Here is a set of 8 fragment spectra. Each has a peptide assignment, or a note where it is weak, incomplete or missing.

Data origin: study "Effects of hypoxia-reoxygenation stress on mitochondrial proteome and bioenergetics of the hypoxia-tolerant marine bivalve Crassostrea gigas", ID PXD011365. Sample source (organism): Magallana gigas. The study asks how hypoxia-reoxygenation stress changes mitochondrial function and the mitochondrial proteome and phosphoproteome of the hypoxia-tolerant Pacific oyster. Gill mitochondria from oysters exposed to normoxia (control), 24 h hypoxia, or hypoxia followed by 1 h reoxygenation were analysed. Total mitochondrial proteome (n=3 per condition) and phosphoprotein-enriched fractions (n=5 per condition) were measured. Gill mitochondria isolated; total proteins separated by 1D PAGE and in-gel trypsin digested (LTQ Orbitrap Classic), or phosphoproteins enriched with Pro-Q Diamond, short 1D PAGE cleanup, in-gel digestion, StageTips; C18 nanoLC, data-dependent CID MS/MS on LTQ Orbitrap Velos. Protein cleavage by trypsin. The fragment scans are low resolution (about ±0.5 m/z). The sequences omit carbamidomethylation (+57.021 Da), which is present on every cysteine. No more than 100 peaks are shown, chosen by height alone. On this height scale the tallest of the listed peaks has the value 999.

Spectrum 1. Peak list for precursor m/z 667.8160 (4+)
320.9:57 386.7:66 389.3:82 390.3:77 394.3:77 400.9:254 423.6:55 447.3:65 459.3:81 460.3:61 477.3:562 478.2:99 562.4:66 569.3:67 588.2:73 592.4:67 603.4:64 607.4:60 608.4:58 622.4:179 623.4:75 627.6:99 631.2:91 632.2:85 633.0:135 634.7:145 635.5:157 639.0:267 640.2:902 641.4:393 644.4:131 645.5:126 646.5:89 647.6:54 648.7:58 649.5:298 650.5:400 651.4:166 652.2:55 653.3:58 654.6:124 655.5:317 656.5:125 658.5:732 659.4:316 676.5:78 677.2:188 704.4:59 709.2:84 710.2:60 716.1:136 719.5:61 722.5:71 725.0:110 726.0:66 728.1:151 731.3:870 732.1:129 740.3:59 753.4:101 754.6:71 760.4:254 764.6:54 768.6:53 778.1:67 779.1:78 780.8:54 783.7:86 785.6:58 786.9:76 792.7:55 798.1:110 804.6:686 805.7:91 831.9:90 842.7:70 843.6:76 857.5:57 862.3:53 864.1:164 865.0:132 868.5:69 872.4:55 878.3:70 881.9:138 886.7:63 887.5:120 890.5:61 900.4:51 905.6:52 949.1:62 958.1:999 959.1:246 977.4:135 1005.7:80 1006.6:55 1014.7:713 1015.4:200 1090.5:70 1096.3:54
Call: RRPPPPVPENQADDDDDLYSNTR picked at isotope +1 (secure, 98%)
Calculated monoisotopic mass: 2666.2321 Da
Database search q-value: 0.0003
Measured neutral mass: 2667.235 Da (M+1 peak)
What each peak is: y4 = 477.3; y5 = 640.2; y6 = 753.4; y7 = 868.5; b7++ = 400.9; b13++ = 728.1; b16++ = 900.4; b17++ = 958.1; b18++ = 1014.7; b19+++ = 731.3; y4-H2O = 459.3; y4 M+1 = 478.2; y5 M+1 = 641.4

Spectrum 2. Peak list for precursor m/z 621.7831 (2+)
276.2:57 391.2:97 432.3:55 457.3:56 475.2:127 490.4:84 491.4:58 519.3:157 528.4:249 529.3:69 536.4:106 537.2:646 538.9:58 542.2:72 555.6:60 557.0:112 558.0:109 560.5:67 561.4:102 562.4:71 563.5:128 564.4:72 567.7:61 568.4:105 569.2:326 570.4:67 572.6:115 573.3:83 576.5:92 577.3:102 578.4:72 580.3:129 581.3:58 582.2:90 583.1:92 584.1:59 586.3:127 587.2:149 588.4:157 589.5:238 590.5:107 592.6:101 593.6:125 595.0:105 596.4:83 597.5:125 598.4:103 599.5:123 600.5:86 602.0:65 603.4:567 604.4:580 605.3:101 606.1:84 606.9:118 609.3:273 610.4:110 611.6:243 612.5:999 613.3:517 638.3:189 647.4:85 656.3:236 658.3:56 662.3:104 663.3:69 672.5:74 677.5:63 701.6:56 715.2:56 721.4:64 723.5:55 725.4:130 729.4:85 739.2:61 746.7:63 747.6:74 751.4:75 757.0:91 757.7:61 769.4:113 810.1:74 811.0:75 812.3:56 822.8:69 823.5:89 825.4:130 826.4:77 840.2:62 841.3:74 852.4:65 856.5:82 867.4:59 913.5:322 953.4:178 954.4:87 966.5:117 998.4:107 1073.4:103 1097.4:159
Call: M[Oxidation]QNTLYCAPK picked at isotope +1 (favoured, 70%); anything else (outside chance, 30%)
Measured neutral mass: 1241.552 Da (M+1 peak)
What each peak is: y4 = 475.2; y5 = 638.3; y6 = 751.4; y7 = 852.4; y8 = 966.5; b2 = 276.2; b5 = 604.4; b8 = 998.4; y4-H2O = 457.3; b5-H2O = 586.3; b5-NH3 = 587.2; precursor-H2O++ = 612.5; b5 M+1 = 605.3

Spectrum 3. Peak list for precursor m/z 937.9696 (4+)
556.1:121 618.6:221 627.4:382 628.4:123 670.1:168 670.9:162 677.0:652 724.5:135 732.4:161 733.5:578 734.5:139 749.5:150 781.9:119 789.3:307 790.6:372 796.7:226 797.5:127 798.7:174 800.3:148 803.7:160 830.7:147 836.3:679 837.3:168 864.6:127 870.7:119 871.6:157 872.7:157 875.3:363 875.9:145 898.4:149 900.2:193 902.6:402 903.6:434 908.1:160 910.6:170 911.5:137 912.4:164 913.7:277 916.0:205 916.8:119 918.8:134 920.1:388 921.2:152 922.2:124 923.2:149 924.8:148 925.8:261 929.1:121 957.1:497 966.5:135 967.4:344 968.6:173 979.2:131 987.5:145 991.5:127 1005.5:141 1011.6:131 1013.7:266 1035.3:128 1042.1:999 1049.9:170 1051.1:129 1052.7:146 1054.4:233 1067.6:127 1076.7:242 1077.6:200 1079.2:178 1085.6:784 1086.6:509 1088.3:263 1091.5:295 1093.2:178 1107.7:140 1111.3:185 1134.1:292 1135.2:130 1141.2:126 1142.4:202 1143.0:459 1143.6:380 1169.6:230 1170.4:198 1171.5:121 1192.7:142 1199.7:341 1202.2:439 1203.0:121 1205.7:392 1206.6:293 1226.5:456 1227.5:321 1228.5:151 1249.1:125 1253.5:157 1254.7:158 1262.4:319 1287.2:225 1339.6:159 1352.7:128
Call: ELPDEDKIELAVINPAYVM[Oxidation]GPVIN[Deamidated]GSMSTSSEVVK (probable, 85%); anything else (outside chance, 15%)
Calculated monoisotopic mass: 3747.8475 Da
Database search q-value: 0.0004
Measured neutral mass: 3747.849 Da
What each peak is: y7 = 749.5; y8 = 836.3; y9 = 967.4; y10 = 1054.4; y11 = 1111.3; y12 = 1226.5; y13 = 1339.6; y17++ = 870.7; y18++ = 920.1; y21++ = 1085.6; y22++ = 1143.0; b11 = 1253.5; b11++ = 627.4; b12 = 1352.7; b12++ = 677.0; b13++ = 733.5; b14++ = 790.6; b18++ = 1005.5; b19++ = 1079.2; b20++ = 1107.7; b22++ = 1205.7; b23++ = 1262.4; y8 M+1 = 837.3; y9 M+1 = 968.6; y12 M+1 = 1227.5

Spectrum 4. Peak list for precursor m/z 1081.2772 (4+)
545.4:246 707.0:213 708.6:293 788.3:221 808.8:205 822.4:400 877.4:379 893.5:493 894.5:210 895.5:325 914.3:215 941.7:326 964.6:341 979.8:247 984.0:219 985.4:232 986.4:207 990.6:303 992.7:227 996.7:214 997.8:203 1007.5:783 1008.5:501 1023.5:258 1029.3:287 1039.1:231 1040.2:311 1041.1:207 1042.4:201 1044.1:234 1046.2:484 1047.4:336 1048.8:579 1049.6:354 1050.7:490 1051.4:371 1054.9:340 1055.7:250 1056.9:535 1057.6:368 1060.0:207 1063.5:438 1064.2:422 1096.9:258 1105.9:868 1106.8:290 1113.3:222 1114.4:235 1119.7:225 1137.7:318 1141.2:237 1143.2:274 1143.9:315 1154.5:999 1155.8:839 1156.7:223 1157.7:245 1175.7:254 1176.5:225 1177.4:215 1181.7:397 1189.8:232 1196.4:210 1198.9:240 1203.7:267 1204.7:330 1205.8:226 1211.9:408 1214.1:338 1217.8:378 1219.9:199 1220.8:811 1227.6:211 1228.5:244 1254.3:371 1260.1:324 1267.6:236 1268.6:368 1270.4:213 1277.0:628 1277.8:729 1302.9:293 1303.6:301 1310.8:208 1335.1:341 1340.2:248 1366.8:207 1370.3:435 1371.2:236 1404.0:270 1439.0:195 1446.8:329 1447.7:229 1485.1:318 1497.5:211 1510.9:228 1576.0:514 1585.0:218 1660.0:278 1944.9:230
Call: TLMMFATVSGDPTEKETEQITQLWQTSLFNANYEIQR picked at isotope +1 (favoured, 65%); TLMMFATVSGDPTEKETEQ[Deamidated]ITQLWQTSLFNANYEIQR (outside chance, 5%); TLMMFATVSGDPTEKETEQITQ[Deamidated]LWQTSLFNANYEIQR (outside chance, 5%); anything else (outside chance, 25%)
Measured neutral mass: 4321.080 Da (M+1 peak)
What each peak is, assuming the first: y4 = 545.4; y6 = 822.4; y7 = 893.5; y8 = 1007.5; y10 = 1267.6; y18++ = 1113.3; y24++ = 1485.1; y24+++ = 990.6; y29+++ = 1143.2; b8 = 895.5; b19++ = 1048.8; b20++ = 1105.9; b22++ = 1219.9; b23++ = 1277.0; b8-H2O = 877.4; y9 or b11 = 1154.5; b34-NH3++ or b34-H2O++ = 1944.9; y7 M+1 = 894.5; y8 M+1 = 1008.5

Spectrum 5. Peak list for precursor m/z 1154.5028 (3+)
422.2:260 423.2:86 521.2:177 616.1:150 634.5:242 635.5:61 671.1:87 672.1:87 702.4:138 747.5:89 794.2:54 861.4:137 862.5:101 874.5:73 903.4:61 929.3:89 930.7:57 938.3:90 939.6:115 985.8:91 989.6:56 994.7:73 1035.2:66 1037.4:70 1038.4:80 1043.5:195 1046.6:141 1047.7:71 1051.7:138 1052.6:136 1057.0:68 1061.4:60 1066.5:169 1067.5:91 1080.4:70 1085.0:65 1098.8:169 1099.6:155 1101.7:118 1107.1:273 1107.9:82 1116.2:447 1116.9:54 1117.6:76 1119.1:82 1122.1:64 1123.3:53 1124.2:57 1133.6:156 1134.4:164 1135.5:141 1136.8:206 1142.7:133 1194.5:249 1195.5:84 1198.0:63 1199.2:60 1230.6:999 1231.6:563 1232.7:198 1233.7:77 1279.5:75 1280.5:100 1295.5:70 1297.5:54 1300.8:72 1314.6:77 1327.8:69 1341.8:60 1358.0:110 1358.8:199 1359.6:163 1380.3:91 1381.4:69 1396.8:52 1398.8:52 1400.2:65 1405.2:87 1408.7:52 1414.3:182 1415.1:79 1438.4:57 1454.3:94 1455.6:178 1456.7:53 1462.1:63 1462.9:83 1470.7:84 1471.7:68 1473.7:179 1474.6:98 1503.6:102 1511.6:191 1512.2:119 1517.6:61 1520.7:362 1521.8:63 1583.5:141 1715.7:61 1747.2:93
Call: NKDTQDSNYQTCQMCLDQPSGQNILVCSR picked at isotope +1 (uncertain, 55%); NKDTQDSNYQTCQ[Deamidated]MCLDQPSGQNILVCSR (outside chance, 25%); anything else (outside chance, 20%)
Measured neutral mass: 3460.487 Da (M+1 peak)
What each peak is, assuming the first: y3 = 422.2; y4 = 521.2; y5 = 634.5; y6 = 747.5; y7 = 861.4; y8 = 989.6; y9 = 1046.6; y10 = 1133.6; y11 = 1230.6; y11++ = 616.1; y12 = 1358.8; y13 = 1473.7; y14++ = 794.2; y16++ = 939.6; y19++ = 1134.4; y21++ = 1279.5; y23++ = 1380.3; b6 = 702.4; b8 = 903.4; b9 = 1066.5; b10 = 1194.5; b11 = 1295.5; b12 = 1455.6; b15++ = 938.3; b18++ = 1116.2; b22++ = 1300.8; b23++ = 1358.0; b24++ = 1414.3; b25++ = 1470.7; y22-H2O++ = 1327.8; b18-H2O++ = 1107.1; b24-H2O++ = 1405.2; b15-NH3++ or b15-H2O++ = 929.3; y3 M+1 = 423.2; y5 M+1 = 635.5; y9 M+1 = 1047.7; b9 M+1 = 1067.5; b10 M+1 = 1195.5; y11 M+1 = 1231.6; y12 M+1 = 1359.6; y13 M+1 = 1474.6

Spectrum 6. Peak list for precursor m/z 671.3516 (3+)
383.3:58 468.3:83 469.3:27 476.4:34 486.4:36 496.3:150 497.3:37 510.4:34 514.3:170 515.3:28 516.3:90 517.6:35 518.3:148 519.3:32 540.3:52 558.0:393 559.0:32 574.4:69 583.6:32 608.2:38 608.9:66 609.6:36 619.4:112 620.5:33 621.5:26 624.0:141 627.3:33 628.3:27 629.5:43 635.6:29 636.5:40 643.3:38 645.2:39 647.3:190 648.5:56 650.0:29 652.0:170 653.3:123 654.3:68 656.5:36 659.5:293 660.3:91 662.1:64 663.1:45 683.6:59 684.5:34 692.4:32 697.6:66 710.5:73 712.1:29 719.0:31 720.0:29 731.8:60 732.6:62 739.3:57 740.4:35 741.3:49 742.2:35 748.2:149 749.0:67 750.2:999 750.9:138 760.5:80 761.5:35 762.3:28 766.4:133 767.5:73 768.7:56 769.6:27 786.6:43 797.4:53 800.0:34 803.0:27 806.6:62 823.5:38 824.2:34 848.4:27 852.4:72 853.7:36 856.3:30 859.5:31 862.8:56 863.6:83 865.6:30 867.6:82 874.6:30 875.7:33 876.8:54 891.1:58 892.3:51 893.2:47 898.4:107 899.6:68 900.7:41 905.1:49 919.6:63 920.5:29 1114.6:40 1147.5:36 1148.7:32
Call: EVN[Deamidated]GIPVSTPEQLMDIIR (probable, 95%)
Calculated monoisotopic mass: 2011.0296 Da
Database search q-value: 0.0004
Measured neutral mass: 2011.033 Da
What each peak is: y4 = 516.3; y5 = 647.3; y6 = 760.5; y9 = 1114.6; y9++ = 558.0; y11++ = 652.0; y13++ = 750.2; b5 = 514.3; b7 = 710.5; b9 = 898.4; b5-H2O = 496.3; b5 M+1 = 515.3; y5 M+1 = 648.5; y6 M+1 = 761.5; b9 M+1 = 899.6

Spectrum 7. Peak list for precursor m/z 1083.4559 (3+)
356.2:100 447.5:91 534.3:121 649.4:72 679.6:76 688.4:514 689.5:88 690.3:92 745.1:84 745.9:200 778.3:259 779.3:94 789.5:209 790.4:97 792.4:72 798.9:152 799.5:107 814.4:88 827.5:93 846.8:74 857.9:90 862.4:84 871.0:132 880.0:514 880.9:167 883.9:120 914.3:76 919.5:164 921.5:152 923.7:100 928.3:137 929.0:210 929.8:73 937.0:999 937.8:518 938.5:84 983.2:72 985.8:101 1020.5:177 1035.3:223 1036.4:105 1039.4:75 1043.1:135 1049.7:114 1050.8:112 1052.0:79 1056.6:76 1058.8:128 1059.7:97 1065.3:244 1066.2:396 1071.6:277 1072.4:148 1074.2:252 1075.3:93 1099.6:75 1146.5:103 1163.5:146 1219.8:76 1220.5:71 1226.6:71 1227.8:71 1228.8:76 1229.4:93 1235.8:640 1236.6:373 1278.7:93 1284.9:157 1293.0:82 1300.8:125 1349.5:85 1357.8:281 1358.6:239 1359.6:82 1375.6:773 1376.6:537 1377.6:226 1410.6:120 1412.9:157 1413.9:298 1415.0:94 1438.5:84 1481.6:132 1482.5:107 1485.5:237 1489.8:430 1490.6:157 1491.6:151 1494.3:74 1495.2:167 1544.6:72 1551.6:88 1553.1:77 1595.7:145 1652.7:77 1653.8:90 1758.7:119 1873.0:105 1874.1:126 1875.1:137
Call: GHVEPEEPQEDYANYNPDQNEEESSVNK picked at isotope +1 (favoured, 80%); GHVEPEEPQEDYANYN[Deamidated]PDQNEEESSVNK (outside chance, 5%); anything else (outside chance, 15%)
The 1 Da shift has two readings: isotope or deamidation.
Measured neutral mass: 3247.346 Da (M+1 peak)
What each peak is, assuming the first: y5 = 534.3; y7 = 792.4; y8 = 921.5; y9 = 1035.3; y10 = 1163.5; y11 = 1278.7; y12 = 1375.6; y12++ = 688.4; y13 = 1489.8; y14 = 1652.7; y15++ = 883.9; y16++ = 919.5; y21++ = 1235.8; y24++ = 1412.9; b6 = 649.4; b7 = 778.3; b12 = 1410.6; b13 = 1481.6; b15 = 1758.7; b15++ = 880.0; b16++ = 937.0; b17++ = 985.8; b18++ = 1043.1; b21++ = 1228.8; b22++ = 1293.0; b23++ = 1357.8; b26++ = 1494.3; b27++ = 1551.6; y10-NH3 = 1146.5; y21-H2O++ = 1226.6; b11-H2O = 1229.4; b14-H2O++ = 789.5; b15-H2O++ = 871.0; b14 or y27++ = 1595.7; b7 M+1 = 779.3; y9 M+1 = 1036.4; y12 M+1 = 1376.6; b13 M+1 = 1482.5; y13 M+1 = 1490.6; y14 M+1 = 1653.8

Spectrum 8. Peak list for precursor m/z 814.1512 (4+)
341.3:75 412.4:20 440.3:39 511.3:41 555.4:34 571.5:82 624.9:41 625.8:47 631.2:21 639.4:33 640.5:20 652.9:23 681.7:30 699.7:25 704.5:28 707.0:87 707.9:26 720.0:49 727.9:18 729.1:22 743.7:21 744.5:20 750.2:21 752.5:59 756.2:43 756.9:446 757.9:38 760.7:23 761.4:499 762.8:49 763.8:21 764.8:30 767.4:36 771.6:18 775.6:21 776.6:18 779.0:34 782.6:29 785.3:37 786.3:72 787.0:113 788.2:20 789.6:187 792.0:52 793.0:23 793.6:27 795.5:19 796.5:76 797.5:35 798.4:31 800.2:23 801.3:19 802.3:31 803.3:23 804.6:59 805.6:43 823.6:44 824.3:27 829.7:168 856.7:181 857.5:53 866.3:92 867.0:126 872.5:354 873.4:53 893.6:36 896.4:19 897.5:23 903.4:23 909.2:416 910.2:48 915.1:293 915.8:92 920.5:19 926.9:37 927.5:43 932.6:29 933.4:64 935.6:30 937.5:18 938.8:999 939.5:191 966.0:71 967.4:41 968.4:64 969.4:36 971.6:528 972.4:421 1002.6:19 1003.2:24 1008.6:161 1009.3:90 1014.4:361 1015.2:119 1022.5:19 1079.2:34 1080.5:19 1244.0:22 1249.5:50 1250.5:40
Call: VLQVAQQEAEN[Deamidated]SEDPKYVDHVNQAASNLR (outside chance, 30%); VLQVAQQEAENSEDPKYVDHVNQAASNLR picked at isotope +1 (outside chance, 30%); VLQVAQQ[Deamidated]EAENSEDPKYVDHVNQAASNLR (outside chance, 5%); VLQVAQQEAENSEDPKYVDHVNQ[Deamidated]AASNLR (outside chance, 5%); anything else (outside chance, 30%)
Measured neutral mass: 3252.576 Da
What each peak is, assuming the first: y6 = 631.2; y9 = 972.4; y15++ = 856.7; y15+++ = 571.5; y21+++ = 787.0; y22+++ = 829.7; y23+++ = 872.5; y24+++ = 915.1; y25+++ = 938.8; y27+++ = 1014.4; b3 = 341.3; b4 = 440.3; b5 = 511.3; b6 = 639.4; b7 = 767.4; b9 = 967.4; b20+++ = 761.4